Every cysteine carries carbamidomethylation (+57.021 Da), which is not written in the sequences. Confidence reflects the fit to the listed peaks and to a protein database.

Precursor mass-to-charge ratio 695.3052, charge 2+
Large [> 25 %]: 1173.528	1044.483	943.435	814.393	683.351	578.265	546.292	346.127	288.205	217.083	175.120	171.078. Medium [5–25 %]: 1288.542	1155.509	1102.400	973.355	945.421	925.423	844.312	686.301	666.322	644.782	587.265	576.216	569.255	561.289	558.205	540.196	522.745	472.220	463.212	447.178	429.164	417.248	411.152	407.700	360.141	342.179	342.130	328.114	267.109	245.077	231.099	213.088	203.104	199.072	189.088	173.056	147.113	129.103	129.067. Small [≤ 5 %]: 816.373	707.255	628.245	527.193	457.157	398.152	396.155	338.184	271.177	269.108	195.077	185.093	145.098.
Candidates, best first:
#1 TDETEMHEELR [99%]
Mods: none; Calculated mass: 1388.5878 Da; Error: +5.8 ppm; Matched intensity: 90%; Backbone bonds with an ion: 10 of 10; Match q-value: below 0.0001; Precursor neutral mass: 1388.596 Da; Order taken from the database: none
Peak labels: y1 at 175.120, a2 at 189.088, b2-H2O at 199.072, ET-CO internal at 203.104, ET-H2O internal at 213.088, b2 at 217.083, ET internal at 231.099, DE internal at 245.077, HE internal at 267.109, MH internal at 269.108, y2-NH3 at 271.177, y2 at 288.205, b3-H2O at 328.114, ETE-H2O internal at 342.130, y5²⁺ at 342.179, b3 at 346.127, ETE internal at 360.141, HEE internal at 396.155, EMH internal at 398.152, y6²⁺ at 407.700, y3 at 417.248, b4-H2O at 429.164, b4 at 447.178, y7-H2O²⁺ at 463.212, y7²⁺ at 472.220, y8²⁺ at 522.745, EMHE internal at 527.193, y4 at 546.292, b5-H2O at 558.205, b5 at 576.216, y9-H2O²⁺ at 578.265, y9²⁺ at 587.265, y10²⁺ at 644.782, y5-NH3 at 666.322, y5 at 683.351, precursor-H2O²⁺ at 686.301, b6 at 707.255, y6 at 814.393, b7 at 844.312, y7-H2O at 925.423, y7 at 943.435, b8 at 973.355, y8 at 1044.483, b9 at 1102.400, y9-H2O at 1155.509, y9 at 1173.528, y10 at 1288.542

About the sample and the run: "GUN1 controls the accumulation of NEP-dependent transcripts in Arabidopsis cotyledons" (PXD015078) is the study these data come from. The sample was sourced from Arabidopsis thaliana. Experimental condition: strain: Col-0; genotype: wild type; material: seedlings (cotyledons); treatment: lincomycin; time: 6 days after sowing; extract: soluble protein fraction. Digestion protease: trypsin. Mass spectrometer used: Q Exactive.